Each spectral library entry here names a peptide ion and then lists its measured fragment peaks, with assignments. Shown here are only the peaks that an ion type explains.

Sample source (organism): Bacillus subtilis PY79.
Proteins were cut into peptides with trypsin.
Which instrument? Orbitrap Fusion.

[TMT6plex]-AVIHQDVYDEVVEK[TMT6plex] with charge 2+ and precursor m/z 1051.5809
110.071 Th / 12 [Imm-H]
136.076 Th / 4 [Imm-Y]
230.170 Th / 62 [whole tag]
244.093 Th / 3 [QD internal]
251.150 Th / 6 [IH internal]
266.125 Th / 7 [HQ internal]
273.213 Th / 16 [a1]
301.208 Th / 66 [b1]
343.162 Th / 4 [QDV internal]
350.219 Th / 4 [VIH internal]
372.281 Th / 26 [a2]
376.276 Th / 39 [y1]
379.209 Th / 3 [IHQ internal]
381.152 Th / 8 [HQD internal]
400.276 Th / 100 [b2]
408.140 Th / 4 [YDE internal]
480.220 Th / 5 [HQDV internal]
485.366 Th / 12 [a3]
494.236 Th / 4 [IHQD internal]
496.790 Th / 6 [b7++]
505.319 Th / 31 [y2]
507.209 Th / 3 [VYDE internal]
513.360 Th / 63 [b3]
604.387 Th / 23 [y3]
622.424 Th / 15 [a4]
635.835 Th / 6 [b9++]
650.419 Th / 26 [b4]
703.456 Th / 12 [y4]
778.477 Th / 9 [b5]
814.490 Th / 4 [y5-H2O]
832.498 Th / 19 [y5]
893.504 Th / 61 [b6]
947.525 Th / 11 [y6]
964.576 Th / 5 [a7]
992.574 Th / 9 [b7]
1110.587 Th / 17 [y7]
1155.633 Th / 3 [b8]
1209.654 Th / 11 [y8]
1270.661 Th / 13 [b9]
1324.682 Th / 16 [y9]
1399.698 Th / 6 [b10]
1452.735 Th / 4 [y10]
1589.792 Th / 5 [y11]
Match confidence: secure

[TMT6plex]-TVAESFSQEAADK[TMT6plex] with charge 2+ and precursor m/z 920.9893
120.081 Th / 3 [Imm-F]
216.098 Th / 3 [SQ internal]
230.171 Th / 100 [whole tag]
303.224 Th / 19 [a1]
331.219 Th / 55 [b1]
345.141 Th / 3 [SQE internal]
358.266 Th / 3 [y1-H2O]
376.277 Th / 80 [y1]
402.292 Th / 18 [a2]
412.277 Th / 5 [b2-H2O]
430.287 Th / 43 [b2]
473.330 Th / 6 [a3]
491.304 Th / 20 [y2]
501.325 Th / 36 [b3]
562.341 Th / 20 [y3]
602.372 Th / 13 [a4]
630.368 Th / 47 [b4]
633.379 Th / 26 [y4]
689.405 Th / 8 [a5]
699.388 Th / 8 [b5-H2O]
717.400 Th / 36 [b5]
744.411 Th / 4 [y5-H2O]
762.421 Th / 15 [y5]
836.473 Th / 11 [a6]
846.457 Th / 7 [b6-H2O]
864.468 Th / 15 [b6]
873.452 Th / 4 [y6-NH3]
890.480 Th / 6 [y6]
923.508 Th / 4 [a7]
933.491 Th / 5 [b7-H2O]
951.500 Th / 18 [b7]
977.512 Th / 18 [y7]
1051.566 Th / 4 [a8]
1061.547 Th / 6 [b8-H2O]
1079.558 Th / 13 [b8]
1124.580 Th / 9 [y8]
1180.604 Th / 4 [a9]
1208.600 Th / 21 [b9]
1211.611 Th / 15 [y9]
1279.638 Th / 11 [b10]
1340.655 Th / 6 [y10]
1350.677 Th / 4 [b11]
1411.692 Th / 9 [y11]
1465.703 Th / 7 [b12]
1510.763 Th / 3 [y12]
Match confidence: secure

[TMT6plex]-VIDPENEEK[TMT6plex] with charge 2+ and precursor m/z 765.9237
230.171 Th / 100 [whole tag]
301.245 Th / 29 [a1]
329.239 Th / 41 [b1]
376.277 Th / 31 [y1]
414.329 Th / 5 [a2]
442.324 Th / 15 [b2]
487.309 Th / 3 [y2-H2O]
505.320 Th / 12 [y2]
557.351 Th / 86 [b3]
616.351 Th / 3 [y3-H2O]
634.363 Th / 9 [y3]
748.406 Th / 13 [y4]
757.416 Th / 8 [precursor-NH3++]
783.448 Th / 5 [b5]
877.448 Th / 4 [y5]
957.475 Th / 3 [y6-NH3]
974.500 Th / 89 [y6]
1026.531 Th / 6 [b7]
1089.526 Th / 8 [y7]
1202.611 Th / 7 [y8]
1530.848 Th / 62 [precursor]
Match confidence: secure

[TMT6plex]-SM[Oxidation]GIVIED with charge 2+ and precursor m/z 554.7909
102.055 Th / 6 [Imm-E]
116.034 Th / 1 [y1-H2O]
134.045 Th / 15 [y1]
185.165 Th / 7 [IV-CO internal]
213.160 Th / 2 [IV internal]
215.139 Th / 10 [IE-CO internal]
230.171 Th / 6 [whole tag]
243.134 Th / 10 [IE internal]
245.077 Th / 45 [y2-H2O]
263.088 Th / 4 [y2]
289.208 Th / 3 [a1]
317.203 Th / 5 [b1]
376.171 Th / 1 [y3]
400.240 Th / 2 [b2-CH4SO]
457.262 Th / 17 [b3-CH4SO]
464.239 Th / 15 [b2]
493.266 Th / 3 [a3]
521.261 Th / 55 [b3]
570.346 Th / 44 [b4-CH4SO]
606.350 Th / 81 [a4]
634.345 Th / 100 [b4]
669.415 Th / 52 [b5-CH4SO]
705.419 Th / 16 [a5]
733.414 Th / 82 [b5]
782.500 Th / 8 [b6-CH4SO]
818.505 Th / 2 [a6]
846.498 Th / 8 [b6]
Match confidence: secure

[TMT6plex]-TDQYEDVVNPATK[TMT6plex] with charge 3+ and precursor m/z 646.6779
102.055 Th / 2 [Imm-E]
136.076 Th / 11 [Imm-Y]
141.102 Th / 3 [PA-CO internal]
169.097 Th / 4 [PA internal]
212.103 Th / 2 [NP internal]
214.119 Th / 2 [VN internal]
227.066 Th / 3 [ED-H2O internal]
230.170 Th / 18 [whole tag]
245.077 Th / 2 [ED internal]
293.114 Th / 2 [YE internal]
331.218 Th / 2 [b1]
376.276 Th / 15 [y1]
408.141 Th / 2 [YED internal]
446.245 Th / 13 [b2]
459.313 Th / 2 [y2-H2O]
477.324 Th / 25 [y2]
530.351 Th / 3 [y3-H2O]
546.312 Th / 2 [a3]
548.361 Th / 16 [y3]
574.304 Th / 28 [b3]
627.404 Th / 7 [y4-H2O]
709.373 Th / 4 [a4]
720.341 Th / 2 [b4-NH3]
737.367 Th / 16 [b4]
742.430 Th / 3 [y5-NH3]
759.457 Th / 12 [y5]
838.414 Th / 2 [a5]
858.526 Th / 1 [y6]
866.410 Th / 12 [b5]
963.426 Th / 3 [b6-H2O]
964.417 Th / 1 [b6-NH3]
981.436 Th / 100 [b6]
1052.509 Th / 4 [a7]
1080.505 Th / 20 [b7]
1151.576 Th / 2 [a8]
1179.573 Th / 5 [b8]
1293.616 Th / 2 [b9]
Match confidence: secure